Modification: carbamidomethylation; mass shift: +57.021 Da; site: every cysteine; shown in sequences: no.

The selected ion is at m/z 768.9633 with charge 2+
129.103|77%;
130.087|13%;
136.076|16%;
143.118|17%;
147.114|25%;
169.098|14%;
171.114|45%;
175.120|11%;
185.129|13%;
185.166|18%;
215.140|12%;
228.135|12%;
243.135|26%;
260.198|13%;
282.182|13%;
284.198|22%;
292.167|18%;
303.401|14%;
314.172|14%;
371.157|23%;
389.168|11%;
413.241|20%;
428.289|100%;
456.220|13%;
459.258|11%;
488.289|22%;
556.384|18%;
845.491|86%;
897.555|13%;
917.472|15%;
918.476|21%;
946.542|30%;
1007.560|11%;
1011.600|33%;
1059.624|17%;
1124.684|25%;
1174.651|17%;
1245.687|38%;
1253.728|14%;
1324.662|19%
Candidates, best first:
- VALELNNNLKPAIK - 99%
Modifications: none
Molecular formula: C69H121N19O20
Precursor error: +5.5 ppm
Matched intensity: 50%
Protein's organism: Drosophila melanogaster
Termini: one end was not made by the enzyme
Explained peaks:
y4 428.289
y1-H2O 129.103
b2 171.114
y9 1011.600
y1 147.114
y10 1124.684
b3 284.198
b4 413.241
y5 556.384
a2 143.118
y11 1253.728
internal ALE 314.172
y8 897.555
y1-NH3 130.087
y2 260.198
internal LNNN 456.220
internal PAI 282.182

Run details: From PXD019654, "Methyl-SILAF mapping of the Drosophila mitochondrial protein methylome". This one is from Drosophila melanogaster. The study maps mitochondrial protein methylation in Drosophila larvae using stable isotope labelling of amino acids in flies (methyl-SILAF) on holidic food. These runs appear to test whether folate species contribute methyl groups to proteins: larvae were fed heavy-labelled serine and total lysates were compared with a background run. Protease: trypsin. Which fragmentation method? HCD.